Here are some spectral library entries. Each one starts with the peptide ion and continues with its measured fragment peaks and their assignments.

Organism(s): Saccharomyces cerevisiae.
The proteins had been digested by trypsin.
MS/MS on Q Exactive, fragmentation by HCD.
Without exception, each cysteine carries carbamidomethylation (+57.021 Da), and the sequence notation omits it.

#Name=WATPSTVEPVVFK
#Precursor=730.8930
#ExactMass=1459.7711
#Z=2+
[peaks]
102.055 (11%)(immonium E) 110.072 (19%)
120.081 (23%)(immonium F) 129.103 (20%)(y(1)-18)
130.065 (47%) 132.081 (12%)
133.065 (25%) 133.076 (9%)
136.076 (15%) 147.113 (14%)(y(1))
157.060 (9%) 159.092 (100%)(immonium W)
169.097 (7%) 170.061 (9%)
173.092 (8%)(internal AT) 173.129 (24%)(internal TV-28)
175.118 (8%) 182.129 (35%)
183.113 (23%)(internal TV-18) 183.149 (7%)
185.092 (11%)(internal PS) 185.165 (10%)
187.087 (8%) 199.108 (7%)(internal TP)
199.181 (10%) 200.140 (9%)
201.124 (11%)(internal TV) 202.082 (13%)
210.123 (11%) 230.130 (19%)(a(2))
233.165 (8%) 241.099 (10%)
242.150 (9%) 258.124 (57%)(b(2))
261.160 (8%) 262.151 (8%)
268.131 (7%) 279.135 (28%)
294.182 (14%)(y(2)) 342.145 (10%)
359.171 (42%)(b(3)) 371.196 (8%)
393.252 (8%)(y(3)) 416.082 (8%)
447.255 (11%) 504.281 (18%)
514.251 (11%)(internal PSTVE) 551.812 (36%)(y(10)(2+))
589.371 (33%)(y(5)) 593.330 (36%)(y(11)-18(2+))
602.334 (28%)(y(11)(2+)) 690.362 (13%)
700.404 (7%)(y(6)-18) 718.415 (17%)(y(6))
722.378 (8%)(p-17(2+)) 777.393 (19%)
817.477 (12%)(y(7)) 834.406 (7%)
878.435 (9%) 918.519 (15%)
1005.562 (29%)(y(9)) 1102.614 (94%)(y(10))
1128.576 (11%) 1203.664 (20%)(y(11))
How sure: 99%

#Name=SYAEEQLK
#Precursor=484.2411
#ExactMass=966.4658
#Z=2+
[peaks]
84.082 (2%)(immonium K-17) 86.097 (1%)(immonium L/I)
87.056 (2%) 96.879 (2%)
129.103 (1%)(y(1)-18) 130.086 (1%)(y(1)-17)
136.076 (13%)(immonium Y) 147.113 (3%)(y(1))
178.087 (6%) 201.087 (3%)(internal AE)
207.113 (2%)(internal YA-28) 223.108 (100%)(a(2))
235.108 (1%)(internal YA) 240.099 (1%)(internal EQ-18)
251.103 (17%)(b(2)) 258.109 (3%)(internal EQ)
260.197 (4%)(y(2)) 322.141 (1%)(b(3))
330.129 (2%)(internal AEE) 347.156 (2%)
369.143 (1%)(internal EEQ-18) 387.153 (2%)(internal EEQ)
388.257 (3%)(y(3)) 440.725 (1%)(y(7)(2+))
458.189 (5%)(internal AEEQ) 499.288 (2%)(y(4)-18)
517.298 (7%)(y(4)) 543.276 (1%)
571.273 (2%) 628.330 (2%)(y(5)-18)
646.341 (11%)(y(5)) 717.378 (50%)(y(6))
How sure: 99%